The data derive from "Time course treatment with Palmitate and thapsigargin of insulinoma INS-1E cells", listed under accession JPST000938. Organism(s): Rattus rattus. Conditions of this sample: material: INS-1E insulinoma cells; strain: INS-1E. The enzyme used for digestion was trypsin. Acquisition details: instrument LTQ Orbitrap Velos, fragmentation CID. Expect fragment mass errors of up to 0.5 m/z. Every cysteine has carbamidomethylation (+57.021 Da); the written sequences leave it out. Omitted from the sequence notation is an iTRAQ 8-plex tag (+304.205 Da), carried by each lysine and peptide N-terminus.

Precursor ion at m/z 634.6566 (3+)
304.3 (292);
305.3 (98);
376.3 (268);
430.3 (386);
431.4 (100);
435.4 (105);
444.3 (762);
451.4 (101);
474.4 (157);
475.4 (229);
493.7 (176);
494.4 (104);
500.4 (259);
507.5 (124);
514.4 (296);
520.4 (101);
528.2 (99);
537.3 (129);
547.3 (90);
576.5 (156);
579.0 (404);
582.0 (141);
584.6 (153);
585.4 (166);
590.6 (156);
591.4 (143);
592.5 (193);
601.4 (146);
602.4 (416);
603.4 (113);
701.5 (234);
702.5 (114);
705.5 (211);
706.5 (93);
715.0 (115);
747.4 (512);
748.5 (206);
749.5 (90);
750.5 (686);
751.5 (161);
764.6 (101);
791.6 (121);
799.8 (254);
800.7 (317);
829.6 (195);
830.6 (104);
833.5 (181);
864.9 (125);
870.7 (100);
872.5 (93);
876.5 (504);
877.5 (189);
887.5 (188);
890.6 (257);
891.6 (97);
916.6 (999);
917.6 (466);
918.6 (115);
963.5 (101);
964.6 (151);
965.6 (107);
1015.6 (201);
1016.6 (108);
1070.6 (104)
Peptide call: TNDDHVSQVQAVER (0.99)
Modifications: only the fixed ones
Precursor error: -3.5 ppm
Cleavages seen: 8 of 13
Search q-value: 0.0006
Measured neutral mass: 1900.948 Da
Stretches of unproven order: T1-N2, D3-H5, A11-V12, E13-R14
Explained peaks: y8 (916.6), b5^2+ (444.3), b4 or b11^2+ (750.5), y8 isotope (917.6), y5 (602.4), y2 (304.3), y6 (701.5), y9 (1015.6), y7 (829.6), b8-18^2+ (592.5), b5 (887.5), y5-17 (585.4), y4 (474.4), b8^2+ (601.4), b7^2+ (537.3), b10^2+ (715.0), y6 isotope (702.5), y5 isotope (603.4), y9 isotope (1016.6), y7 isotope (830.6), b2 (520.4)